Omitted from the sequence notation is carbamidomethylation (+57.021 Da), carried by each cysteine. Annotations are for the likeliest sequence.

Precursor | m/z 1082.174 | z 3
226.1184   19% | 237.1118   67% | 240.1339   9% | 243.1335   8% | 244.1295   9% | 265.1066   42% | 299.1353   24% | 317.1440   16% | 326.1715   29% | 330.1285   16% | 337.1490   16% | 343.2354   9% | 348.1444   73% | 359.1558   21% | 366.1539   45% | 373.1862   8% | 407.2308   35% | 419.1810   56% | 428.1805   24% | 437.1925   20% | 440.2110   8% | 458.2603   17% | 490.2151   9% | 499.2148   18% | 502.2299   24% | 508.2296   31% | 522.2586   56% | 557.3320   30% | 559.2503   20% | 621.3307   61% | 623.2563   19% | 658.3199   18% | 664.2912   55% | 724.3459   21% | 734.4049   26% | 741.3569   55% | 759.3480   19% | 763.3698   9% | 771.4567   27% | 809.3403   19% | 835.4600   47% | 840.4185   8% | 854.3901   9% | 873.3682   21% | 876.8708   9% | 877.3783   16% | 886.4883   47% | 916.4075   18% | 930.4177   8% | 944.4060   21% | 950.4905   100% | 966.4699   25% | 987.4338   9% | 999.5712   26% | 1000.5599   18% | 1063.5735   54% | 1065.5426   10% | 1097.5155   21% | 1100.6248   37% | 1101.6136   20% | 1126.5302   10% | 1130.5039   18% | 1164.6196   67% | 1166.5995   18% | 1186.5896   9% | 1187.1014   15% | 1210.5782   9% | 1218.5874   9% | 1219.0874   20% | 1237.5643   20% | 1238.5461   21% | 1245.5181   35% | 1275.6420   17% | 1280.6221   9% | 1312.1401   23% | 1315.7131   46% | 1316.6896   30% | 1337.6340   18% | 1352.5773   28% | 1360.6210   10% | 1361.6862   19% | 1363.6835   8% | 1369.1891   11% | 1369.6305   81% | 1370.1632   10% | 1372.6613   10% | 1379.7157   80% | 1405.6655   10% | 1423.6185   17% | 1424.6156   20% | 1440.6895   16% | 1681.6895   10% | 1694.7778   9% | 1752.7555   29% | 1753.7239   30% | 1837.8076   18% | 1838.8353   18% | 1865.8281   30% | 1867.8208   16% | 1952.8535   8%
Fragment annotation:
407.2308  y3
522.2586  y4
621.3307  y5
734.4049  y6
835.4600  y7
950.4905  y8
1063.5735  y9
1164.6196  y10
1379.7157  y12
1219.0874  y22++
1312.1401  y23++
1369.6305  y24++
1440.6895  y26++
343.2354  y3-CH4SO
458.2603  y4-CH4SO
557.3320  y5-CH4SO
771.4567  y7-CH4SO
886.4883  y8-CH4SO
999.5712  y9-CH4SO
1100.6248  y10-CH4SO
1275.6420  y11-NH3
1315.7131  y12-CH4SO
1361.6862  y12-H2O
1187.1014  y22-CH4SO++
1210.5782  y22-NH3++
1360.6210  y24-H2O++
226.1184  int(TAA-H2O)
244.1295  int(TAA)
299.1353  int(SQT-H2O)
317.1440  int(SQT)
330.1285  int(AEE)
359.1558  int(TAAD)
373.1862  int(Q(deam)SR)
Peptide candidates:
1. NFTAADWGQ(deam)SRDAEEAISQTIDTIVDM(ox)IK picked at isotope +2 [0.90]
PTMs: deamidation on Q9 and oxidation on M27
Molecular formula: C138H216N36O52S
Matched intensity: 44%
Protein match: Collagen alpha-1(VI) chain (COL6A1, P12109)
Protein positions: 212-240

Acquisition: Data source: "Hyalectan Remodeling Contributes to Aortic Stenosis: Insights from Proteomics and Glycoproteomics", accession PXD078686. Organism(s): Homo sapiens. Experimental condition: material: aortic valve leaflet; extract: 4 M guanidine hydrochloride extract (core matrisome), deglycosylated. The digesting enzyme was trypsin. Mass spectrometer: Q Exactive HF. Fragmentation method: HCD.